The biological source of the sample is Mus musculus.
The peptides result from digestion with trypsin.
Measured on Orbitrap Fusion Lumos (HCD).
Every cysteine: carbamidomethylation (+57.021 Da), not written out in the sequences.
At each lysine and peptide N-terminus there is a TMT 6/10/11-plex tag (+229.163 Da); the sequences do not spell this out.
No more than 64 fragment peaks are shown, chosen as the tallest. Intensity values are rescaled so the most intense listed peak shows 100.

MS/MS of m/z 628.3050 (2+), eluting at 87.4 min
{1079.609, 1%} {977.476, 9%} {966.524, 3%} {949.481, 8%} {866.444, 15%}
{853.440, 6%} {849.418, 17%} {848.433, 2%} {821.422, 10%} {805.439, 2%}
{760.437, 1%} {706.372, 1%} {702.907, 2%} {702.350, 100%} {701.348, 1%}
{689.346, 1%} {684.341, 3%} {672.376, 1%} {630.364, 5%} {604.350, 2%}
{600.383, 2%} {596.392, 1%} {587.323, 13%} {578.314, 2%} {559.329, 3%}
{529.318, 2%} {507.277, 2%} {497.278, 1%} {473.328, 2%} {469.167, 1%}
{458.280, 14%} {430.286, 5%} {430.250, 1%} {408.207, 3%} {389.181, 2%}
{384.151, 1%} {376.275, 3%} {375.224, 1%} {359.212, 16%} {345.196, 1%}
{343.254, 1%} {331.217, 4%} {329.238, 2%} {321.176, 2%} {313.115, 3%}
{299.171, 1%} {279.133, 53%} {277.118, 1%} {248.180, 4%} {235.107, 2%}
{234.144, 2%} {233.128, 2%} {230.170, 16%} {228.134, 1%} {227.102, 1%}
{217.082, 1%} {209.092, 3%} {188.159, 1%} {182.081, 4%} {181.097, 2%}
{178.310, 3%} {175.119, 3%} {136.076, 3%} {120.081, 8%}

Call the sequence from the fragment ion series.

A precursor at m/z 628.3050 with charge 2+ means a neutral mass of 1254.595 Da.

b ions in order from the N-terminus, measured from a proton (1.007):
b1 359.212: +358.205 = E with the terminal +229.16
b2 458.280: +99.068 = V
b3 587.323: +129.043 = E
b4 702.350: +115.027 = D
b5 849.418: +147.068 = F
b6 977.476: +128.058 = Q
Step from the final b ion to the whole peptide (MH+ - H2O): 260.12 = a gap that fits L/I + M(+15.99), or P + Y (order open)

That gives EVEDFQ[gap 260.12]; these steps do not settle the rest.

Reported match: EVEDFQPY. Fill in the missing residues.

260.12 Da is PY, whose residues add up to 260.116.
Peptide mass: 1254.597 Da (calculated).

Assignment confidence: near certain
Identified fragments: Imm-F (120.081) | Imm-Y (136.076) | y1+ (182.081) | cleaved tag (230.170) | y2+ (279.133) | a1+ (331.217) | b1+ (359.212) | y3-H2O+ (389.181) | a2+ (430.286) | b2+ (458.280) | a3+ (559.329) | b3+ (587.323) | b4-H2O+ (684.341) | b4+ (702.350) | a5+ (821.422) | b5+ (849.418) | a6+ (949.481) | b6+ (977.476)